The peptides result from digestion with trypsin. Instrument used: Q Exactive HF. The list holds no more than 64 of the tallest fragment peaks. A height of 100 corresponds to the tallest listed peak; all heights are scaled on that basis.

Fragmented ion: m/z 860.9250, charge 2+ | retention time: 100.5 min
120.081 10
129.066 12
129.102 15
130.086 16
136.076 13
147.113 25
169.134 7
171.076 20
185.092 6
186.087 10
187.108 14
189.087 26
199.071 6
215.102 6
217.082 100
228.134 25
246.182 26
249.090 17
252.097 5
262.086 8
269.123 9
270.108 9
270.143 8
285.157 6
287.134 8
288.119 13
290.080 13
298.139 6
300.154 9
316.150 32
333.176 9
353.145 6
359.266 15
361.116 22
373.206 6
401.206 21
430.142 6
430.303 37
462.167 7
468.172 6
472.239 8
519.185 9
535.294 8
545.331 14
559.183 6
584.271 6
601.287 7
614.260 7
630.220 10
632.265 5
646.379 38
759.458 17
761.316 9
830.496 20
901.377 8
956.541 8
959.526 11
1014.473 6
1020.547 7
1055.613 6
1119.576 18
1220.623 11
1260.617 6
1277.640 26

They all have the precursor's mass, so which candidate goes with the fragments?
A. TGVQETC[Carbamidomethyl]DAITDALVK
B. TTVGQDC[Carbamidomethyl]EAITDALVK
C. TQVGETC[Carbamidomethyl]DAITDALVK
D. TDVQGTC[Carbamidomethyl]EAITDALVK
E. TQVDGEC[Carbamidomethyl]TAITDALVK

Choose D, TDVQGTC[Carbamidomethyl]EAITDALVK. Matched b and y ions per candidate: 8 for A, 10 for B, 8 for C, 14 for D and 10 for E.

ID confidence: near certain
Ion assignments:
129.102  y1-H2O
130.086  y1-NH3
147.113  y1
186.087  int QG
187.108  int DV-CO
189.087  a2
199.071  b2-H2O
215.102  int DV
217.082  b2
228.134  int VQ
246.182  y2
262.086  int TC[Carbamidomethyl]
269.123  int QGT-H2O
270.108  int TDA-H2O
285.157  int VQG
287.134  int QGT
288.119  int TDA
290.080  int C[Carbamidomethyl]E
298.139  b3-H2O
300.154  int DAL
316.150  b3
359.266  y3
361.116  int C[Carbamidomethyl]EA
401.206  int AITD
430.303  y4
462.167  int TC[Carbamidomethyl]EA
545.331  y5
584.271  b6-H2O
646.379  y6
759.458  y7
830.496  y8
959.526  y9
1119.576  y10
1220.623  y11
1260.617  y12-NH3
1277.640  y12